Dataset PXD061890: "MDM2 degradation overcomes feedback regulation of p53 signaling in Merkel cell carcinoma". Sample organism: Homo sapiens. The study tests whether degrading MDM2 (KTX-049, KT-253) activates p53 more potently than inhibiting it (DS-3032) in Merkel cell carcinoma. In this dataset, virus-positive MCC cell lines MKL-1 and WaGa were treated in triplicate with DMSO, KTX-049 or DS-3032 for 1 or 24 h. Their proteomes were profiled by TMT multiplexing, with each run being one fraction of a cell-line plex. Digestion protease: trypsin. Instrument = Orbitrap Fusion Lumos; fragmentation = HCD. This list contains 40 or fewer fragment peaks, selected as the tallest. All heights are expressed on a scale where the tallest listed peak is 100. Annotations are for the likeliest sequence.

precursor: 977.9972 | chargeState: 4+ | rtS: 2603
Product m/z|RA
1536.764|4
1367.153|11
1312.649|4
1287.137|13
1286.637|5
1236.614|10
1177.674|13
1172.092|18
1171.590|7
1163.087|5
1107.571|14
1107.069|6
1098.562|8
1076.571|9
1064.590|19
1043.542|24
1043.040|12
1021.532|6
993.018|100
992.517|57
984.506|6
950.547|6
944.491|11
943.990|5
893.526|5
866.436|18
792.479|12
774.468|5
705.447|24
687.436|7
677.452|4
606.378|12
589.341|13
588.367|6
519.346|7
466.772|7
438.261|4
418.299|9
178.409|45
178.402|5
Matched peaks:
ion	m/z
y7	866.436
y9 +PI	1076.571
y13	1536.764
y16^2+ +PPR	943.990
y17^2+ +P	992.517
y18^2+ +T	1043.040
y19^2+ +Q	1107.069
y20^2+ +E	1171.590
y22^2+ +TE	1286.637
b1 +[TMTpro]-I	418.299
b2 +T	519.346
b3 +S	606.378
b4 +V	705.447
b5 +S	792.479
b6 +T	893.526
b7 +G	950.547
b8 +N	1064.590
b9 +L	1177.674
y19-NH3^2+	1098.562
y20-NH3^2+	1163.087
b3-H2O	588.367
b4-H2O	687.436
b5-H2O	774.468
a4	677.452
y16^2+ 13C	944.491
y17^2+ 13C	993.018
y18^2+ 13C	1043.542
y19^2+ 13C	1107.571
y20^2+ 13C	1172.092
y22^2+ 13C	1287.137
Proposed peptide: [TMTpro]-ITSVSTGNLC[Carbamidomethyl]TEEQTPPPRPEAYPIPTQTYTR, high
Calculated mass: 3907.9587 Da | Precursor error: +0.3 ppm | Explained intensity: 80% | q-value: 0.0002 | Stretches of unproven order: T11-E12, P17-R19, P20-Y23, P24-I25, P26-R32